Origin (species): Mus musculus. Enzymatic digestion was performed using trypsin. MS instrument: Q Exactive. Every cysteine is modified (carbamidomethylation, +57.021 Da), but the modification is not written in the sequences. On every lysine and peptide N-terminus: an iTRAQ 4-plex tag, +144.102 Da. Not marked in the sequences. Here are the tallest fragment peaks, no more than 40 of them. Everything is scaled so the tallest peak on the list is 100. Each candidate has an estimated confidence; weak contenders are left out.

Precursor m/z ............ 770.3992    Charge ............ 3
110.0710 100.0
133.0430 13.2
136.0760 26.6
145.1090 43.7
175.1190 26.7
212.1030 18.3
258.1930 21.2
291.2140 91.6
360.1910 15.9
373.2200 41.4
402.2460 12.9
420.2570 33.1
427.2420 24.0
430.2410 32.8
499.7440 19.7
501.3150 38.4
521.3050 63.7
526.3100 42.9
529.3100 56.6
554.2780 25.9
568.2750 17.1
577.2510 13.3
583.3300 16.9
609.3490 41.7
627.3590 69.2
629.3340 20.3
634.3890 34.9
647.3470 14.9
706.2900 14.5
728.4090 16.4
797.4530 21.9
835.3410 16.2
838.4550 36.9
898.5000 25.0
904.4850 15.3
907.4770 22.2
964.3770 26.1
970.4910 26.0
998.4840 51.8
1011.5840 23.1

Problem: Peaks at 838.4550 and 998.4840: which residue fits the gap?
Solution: The gap equals 160.0290 and corresponds to cysteine (C) with carbamidomethylation, which has a residue mass of 160.0306.

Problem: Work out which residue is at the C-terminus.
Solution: Lysine (K).

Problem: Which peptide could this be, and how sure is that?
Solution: PGQVTPNCHYLTYITEK
How sure: 99%

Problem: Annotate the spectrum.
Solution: 291.2140 [y1], 420.2570 [y2], 521.3050 [y3], 634.3890 [y4], 797.4530 [y5], 898.5000 [y6], 1011.5840 [y7], 427.2420 [b3], 526.3100 [b4], 627.3590 [b5], 838.4550 [b7], 998.4840 [b8], 568.2750 [b9++], 402.2460 [y2-H2O], 647.3470 [y9-H2O++], 609.3490 [b5-H2O], 970.4910 [a8], 212.1030 [internal-PN], 110.0710 [immonium H], 133.0430 [immonium C(cam)], 136.0760 [immonium Y], 145.1090 [intact tag]

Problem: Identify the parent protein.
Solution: Inactive ribonuclease-like protein 10 (Rnase10, Q9D5A9), residues 177 to 193.

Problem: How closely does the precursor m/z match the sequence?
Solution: From the calculated m/z, 770.3995, an error of -0.3 ppm follows.

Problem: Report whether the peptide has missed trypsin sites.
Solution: Zero.